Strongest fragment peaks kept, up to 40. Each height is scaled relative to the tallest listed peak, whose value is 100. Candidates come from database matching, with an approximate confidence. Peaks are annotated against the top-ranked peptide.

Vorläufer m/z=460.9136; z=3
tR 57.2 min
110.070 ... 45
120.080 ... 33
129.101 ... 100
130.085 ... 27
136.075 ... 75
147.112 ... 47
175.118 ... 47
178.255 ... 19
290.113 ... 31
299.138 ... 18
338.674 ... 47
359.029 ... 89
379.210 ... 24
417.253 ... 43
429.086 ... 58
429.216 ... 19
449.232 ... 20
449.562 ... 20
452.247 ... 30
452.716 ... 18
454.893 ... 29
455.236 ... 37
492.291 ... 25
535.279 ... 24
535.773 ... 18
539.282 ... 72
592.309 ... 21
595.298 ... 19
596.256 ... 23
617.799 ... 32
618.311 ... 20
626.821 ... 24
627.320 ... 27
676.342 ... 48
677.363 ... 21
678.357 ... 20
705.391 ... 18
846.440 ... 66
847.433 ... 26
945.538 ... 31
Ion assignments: y1+ +K at 147.112 | y4+ +TGF at 452.247 | y5+ +S at 539.282 | y6+ +H at 676.342 | y6++ at 338.674 | y8+ +GI at 846.440 | y12++ at 626.821 | b5+ at 535.279 | b6+ +G at 592.309 | b7+ +I at 705.391 | y1-H2O+ at 129.101 | y1-NH3+ at 130.085 | y12-NH3++ at 618.311 | b11-NH3++ at 535.773 | precursor-NH3+++ at 455.236 | imm(H) at 110.070 | imm(F) at 120.080 | imm(Y) at 136.075 | y12++ 13C at 627.320
Call: KGSYVGIHSTGFK, probability 99%
Modifications: none
Elemental formula: C63H97N17O18
Monoisotopic mass: 1379.7197 Da
Precursor error: -0.6 ppm
Matched intensity: 55%
Cleavages seen: 7 of 12
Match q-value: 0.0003

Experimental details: Sample conditions: organism: Saccharomyces cerevisiae. Cleavage enzyme: trypsin. Fragmentation used: HCD.